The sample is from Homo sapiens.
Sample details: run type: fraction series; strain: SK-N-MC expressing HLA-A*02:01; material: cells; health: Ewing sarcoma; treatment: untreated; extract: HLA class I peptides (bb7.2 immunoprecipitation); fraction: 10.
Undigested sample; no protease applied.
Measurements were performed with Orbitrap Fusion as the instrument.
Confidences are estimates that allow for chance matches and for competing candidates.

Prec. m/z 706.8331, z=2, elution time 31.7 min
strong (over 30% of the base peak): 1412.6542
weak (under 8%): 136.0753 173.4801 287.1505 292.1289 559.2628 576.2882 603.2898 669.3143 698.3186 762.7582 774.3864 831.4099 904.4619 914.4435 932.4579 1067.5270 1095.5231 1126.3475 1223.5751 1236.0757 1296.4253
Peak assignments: [(576.2882, "b5"), (774.3864, "b7 +PT"), (831.4099, "b8 +G"), (932.4579, "b9 +T"), (1095.5231, "b10 +Y"), (1223.5751, "b11 +Q"), (669.3143, "b12++ +N"), (287.1505, "b2-NH3"), (559.2628, "b5-NH3"), (914.4435, "b9-H2O"), (603.2898, "b11-H2O++"), (904.4619, "a9"), (1067.5270, "a10"), (698.3186, "p-NH3++"), (1412.6542, "p"), (136.0753, "Imm-Y")]
Interpretation: FRTGNPTGTYQNG
P(correct): 0.99
Precursor error: +2.6 ppm
Share of listed intensity explained: 93%
Cleavages seen: 7 of 12
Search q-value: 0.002
Protein: Probable ATP-dependent RNA helicase DDX5 (DDX5, P17844)
Protein positions: 558-570
Organism: Homo sapiens
Observed mass: 1411.652 Da